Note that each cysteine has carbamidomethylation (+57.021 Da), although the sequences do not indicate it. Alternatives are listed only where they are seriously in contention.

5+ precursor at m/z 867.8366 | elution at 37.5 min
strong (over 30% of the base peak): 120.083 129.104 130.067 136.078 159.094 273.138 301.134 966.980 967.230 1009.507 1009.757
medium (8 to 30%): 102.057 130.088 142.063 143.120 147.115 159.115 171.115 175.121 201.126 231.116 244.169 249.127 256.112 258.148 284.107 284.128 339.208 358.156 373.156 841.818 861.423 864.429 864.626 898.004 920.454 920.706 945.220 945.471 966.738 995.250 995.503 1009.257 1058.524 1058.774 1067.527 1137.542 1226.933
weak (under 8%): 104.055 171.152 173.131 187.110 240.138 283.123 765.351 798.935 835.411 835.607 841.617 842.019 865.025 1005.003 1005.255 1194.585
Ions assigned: [(1137.54, "y19^2+"), (1067.53, "y27^3+"), (301.13, "b2 +NW"), (358.16, "b3 +G"), (283.12, "b2-18"), (284.11, "b2-17"), (273.14, "a2"), (120.08, "immonium F"), (136.08, "immonium Y"), (159.09, "immonium W")]
Putative IDs:
#1 NWGLSVYADKPETTKEQLGEFYEALDCLRIPKSDVVY as its M+1 isotope (about even)

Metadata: Biological source: Homo sapiens. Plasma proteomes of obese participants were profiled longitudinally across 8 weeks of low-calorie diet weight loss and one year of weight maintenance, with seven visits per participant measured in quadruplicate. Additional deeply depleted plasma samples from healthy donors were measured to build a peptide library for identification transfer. Conditions of this sample: material: blood plasma; clinical group: obesity; extract: undepleted plasma digest. The method of fragmentation was HCD.